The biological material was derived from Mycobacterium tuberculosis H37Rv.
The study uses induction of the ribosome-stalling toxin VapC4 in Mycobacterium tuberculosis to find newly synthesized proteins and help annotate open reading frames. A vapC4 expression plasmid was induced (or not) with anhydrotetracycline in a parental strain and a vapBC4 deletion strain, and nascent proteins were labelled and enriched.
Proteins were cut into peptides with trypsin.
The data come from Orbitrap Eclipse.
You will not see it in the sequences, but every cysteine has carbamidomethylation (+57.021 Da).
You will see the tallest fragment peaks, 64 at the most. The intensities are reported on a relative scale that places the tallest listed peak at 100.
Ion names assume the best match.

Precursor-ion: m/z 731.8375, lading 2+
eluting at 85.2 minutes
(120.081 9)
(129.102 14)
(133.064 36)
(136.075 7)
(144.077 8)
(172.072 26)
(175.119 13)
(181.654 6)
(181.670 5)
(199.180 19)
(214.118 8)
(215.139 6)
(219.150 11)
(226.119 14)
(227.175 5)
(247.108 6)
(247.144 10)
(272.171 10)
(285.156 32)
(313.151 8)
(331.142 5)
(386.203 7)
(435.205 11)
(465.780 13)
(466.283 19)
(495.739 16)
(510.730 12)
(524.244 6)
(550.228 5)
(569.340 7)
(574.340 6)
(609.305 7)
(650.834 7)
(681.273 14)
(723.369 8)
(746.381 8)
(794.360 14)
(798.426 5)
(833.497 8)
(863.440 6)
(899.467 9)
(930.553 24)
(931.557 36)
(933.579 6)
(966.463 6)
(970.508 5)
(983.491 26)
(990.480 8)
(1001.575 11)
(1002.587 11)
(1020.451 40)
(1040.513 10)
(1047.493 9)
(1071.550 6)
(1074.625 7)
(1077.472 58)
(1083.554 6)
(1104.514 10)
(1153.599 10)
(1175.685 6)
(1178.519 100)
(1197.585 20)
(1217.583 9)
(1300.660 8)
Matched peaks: 175.119 [y1+], 435.205 [y3+], 550.228 [y4+], 681.273 [y5+], 794.360 [y6+], 1020.451 [y8+], 510.730 [y8++], 1077.472 [y9+], 1178.519 [y10+], 172.072 [b2+], 285.156 [b3+], 386.203 [b4+], 144.077 [a2+]
Best candidate: NGITGPELMDEMR - very high, 99%
Modifications: none
Molecular formula: C59H99N17O22S2
Matched intensity: 39%
Backbone bonds with an ion: 9 of 12
Protein match: Thioredoxin reductase (trxB, P9WHH1)
Position in protein: 66-78
Species: Mycobacterium tuberculosis
Neutral mass: 1461.660 Da